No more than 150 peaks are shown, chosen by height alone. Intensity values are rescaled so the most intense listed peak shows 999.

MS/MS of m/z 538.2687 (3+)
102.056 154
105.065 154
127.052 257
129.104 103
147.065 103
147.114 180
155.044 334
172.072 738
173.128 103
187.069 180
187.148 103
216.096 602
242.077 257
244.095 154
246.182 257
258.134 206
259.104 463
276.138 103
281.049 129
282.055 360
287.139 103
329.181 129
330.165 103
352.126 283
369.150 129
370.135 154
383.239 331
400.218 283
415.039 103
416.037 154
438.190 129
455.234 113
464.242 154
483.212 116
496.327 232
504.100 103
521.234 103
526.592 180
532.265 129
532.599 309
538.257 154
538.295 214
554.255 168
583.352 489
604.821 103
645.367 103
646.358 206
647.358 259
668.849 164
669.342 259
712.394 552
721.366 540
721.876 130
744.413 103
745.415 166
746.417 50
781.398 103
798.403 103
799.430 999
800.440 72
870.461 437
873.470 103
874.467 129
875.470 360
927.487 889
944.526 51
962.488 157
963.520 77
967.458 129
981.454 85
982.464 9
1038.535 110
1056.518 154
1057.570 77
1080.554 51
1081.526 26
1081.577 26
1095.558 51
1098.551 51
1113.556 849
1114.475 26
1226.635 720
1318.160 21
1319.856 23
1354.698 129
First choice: GNSQLGEGASESLHVK, probability 99%
PTMs: none
Error: -0.6 ppm
Explained intensity: 66%
Backbone bonds with an ion: 14 of 15
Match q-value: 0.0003
Protein: Fructose-bisphosphate aldolase, cytoplasmic isozyme (ALDC, O65735)
Residues: 340-355
Taxon: Cicer arietinum
Order taken from the database: G1-N2
Fragment assignments:
799.430 → y7
927.487 → y9
1113.556 → y11
172.072 → b2
1226.635 → y12
216.096 → int SQ
712.394 → y6
721.366 → y14^2
583.352 → y5
259.104 → b3
870.461 → y8
155.044 → b2-NH3
383.239 → y3
532.599 → p-NH3^3
400.218 → y7^2
669.342 → y13-NH3^2
242.077 → b3-NH3
246.182 → y2
496.327 → y4
147.114 → y1
187.069 → int GE
668.849 → y13-H2O^2
102.056 → immonium E
370.135 → b4-NH3
464.242 → y9^2
1056.518 → y10
329.181 → int SQL
369.150 → b4-H2O
532.265 → p-H2O^3
1354.698 → y13
483.212 → b5-NH3
455.234 → y9-H2O^2
1038.535 → y10-H2O
330.165 → int ESL
604.821 → y12-H2O^2
800.440 → y7 isotope
1095.558 → y11-H2O

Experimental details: This sample is of Cicer arietinum origin. Digest: trypsin. Tandem mass spectra were obtained on TripleTOF 6600.